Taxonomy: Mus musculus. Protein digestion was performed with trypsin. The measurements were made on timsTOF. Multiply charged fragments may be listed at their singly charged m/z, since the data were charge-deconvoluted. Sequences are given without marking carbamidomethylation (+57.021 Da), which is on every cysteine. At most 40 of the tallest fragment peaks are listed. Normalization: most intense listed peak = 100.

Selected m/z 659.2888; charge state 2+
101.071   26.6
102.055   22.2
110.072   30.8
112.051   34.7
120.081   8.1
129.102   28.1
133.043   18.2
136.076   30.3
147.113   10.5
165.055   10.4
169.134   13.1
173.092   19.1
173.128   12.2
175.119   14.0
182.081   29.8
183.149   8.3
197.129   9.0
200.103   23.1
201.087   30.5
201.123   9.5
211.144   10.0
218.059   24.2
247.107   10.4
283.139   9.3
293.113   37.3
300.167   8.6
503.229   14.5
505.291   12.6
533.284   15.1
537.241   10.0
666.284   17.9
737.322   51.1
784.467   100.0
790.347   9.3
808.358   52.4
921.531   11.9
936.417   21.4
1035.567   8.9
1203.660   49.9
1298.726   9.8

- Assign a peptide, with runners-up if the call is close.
  GHQDVEAAQAEY
Probability correct: 0.99

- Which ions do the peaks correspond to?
  101.07  Q immonium
102.06  E immonium
110.07  H immonium
136.08  Y immonium
182.08  y1
293.11  y2-H2O
537.24  b5
666.28  b6
737.32  b7
790.35  b8-H2O
808.36  b8
936.42  b9

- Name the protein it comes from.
  Propionyl-CoA carboxylase beta chain, mitochondrial (Pccb, Q99MN9), residues 477 to 488.

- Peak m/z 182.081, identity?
  The signal at m/z 182.081 is annotated y1: the last residue (Y), charge 1+.

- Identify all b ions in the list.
  b5, b6, b7, b8 and b9.

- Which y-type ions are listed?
  y1.